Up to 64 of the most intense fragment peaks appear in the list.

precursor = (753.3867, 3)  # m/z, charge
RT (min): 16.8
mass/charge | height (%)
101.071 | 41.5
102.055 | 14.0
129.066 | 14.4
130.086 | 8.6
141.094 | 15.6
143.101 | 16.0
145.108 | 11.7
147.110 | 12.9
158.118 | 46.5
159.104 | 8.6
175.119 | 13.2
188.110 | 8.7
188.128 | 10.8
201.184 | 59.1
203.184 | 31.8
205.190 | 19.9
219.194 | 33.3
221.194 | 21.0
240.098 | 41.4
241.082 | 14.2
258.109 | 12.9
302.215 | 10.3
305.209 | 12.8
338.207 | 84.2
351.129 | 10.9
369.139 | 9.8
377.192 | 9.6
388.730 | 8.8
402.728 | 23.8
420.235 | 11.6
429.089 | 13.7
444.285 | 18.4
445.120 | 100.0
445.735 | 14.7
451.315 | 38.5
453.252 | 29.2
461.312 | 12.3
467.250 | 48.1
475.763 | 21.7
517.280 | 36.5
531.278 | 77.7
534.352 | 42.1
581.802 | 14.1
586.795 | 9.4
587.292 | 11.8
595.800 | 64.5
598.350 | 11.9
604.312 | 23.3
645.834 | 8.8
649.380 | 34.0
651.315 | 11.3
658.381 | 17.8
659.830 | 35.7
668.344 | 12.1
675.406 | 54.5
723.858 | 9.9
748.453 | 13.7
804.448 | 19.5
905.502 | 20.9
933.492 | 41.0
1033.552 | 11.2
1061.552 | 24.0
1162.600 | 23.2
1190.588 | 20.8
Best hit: (itraq8)-RVDEEQEQQVDM(ox)K(itraq8)
Probability: 99%
Alternatives: n/a
Formula: C79[13C]14H156N26[15N]2O34S
Cleavages seen: 10 of 12
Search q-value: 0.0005
Precursor neutral mass: 2257.138 Da
Stretches of unproven order: V2-D3, V10-D11
Peak assignments:
Q immonium	101.07
E immonium	102.06
whole tag	305.21
b3++	338.21
b4++	402.73
y1	451.32
b1	461.31
b5++	467.25
b6++	531.28
y2-CH4SO	534.35
b7-H2O++	586.80
b7-NH3++	587.29
b7++	595.80
y2	598.35
y3-CH4SO	649.38
b8-NH3++	651.32
b3-NH3	658.38
b8++	659.83
b3	675.41
b9++	723.86
y4-CH4SO	748.45
b4	804.45
a5	905.50
b5	933.49
a6	1033.55
b6	1061.55
a7	1162.60
b7	1190.59

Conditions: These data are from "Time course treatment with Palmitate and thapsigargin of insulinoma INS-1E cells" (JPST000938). The material is from Rattus rattus. Experimental condition: material: INS-1E insulinoma cells; strain: INS-1E. The digesting enzyme was trypsin. MS instrument: LTQ Orbitrap Velos | fragmentation: HCD.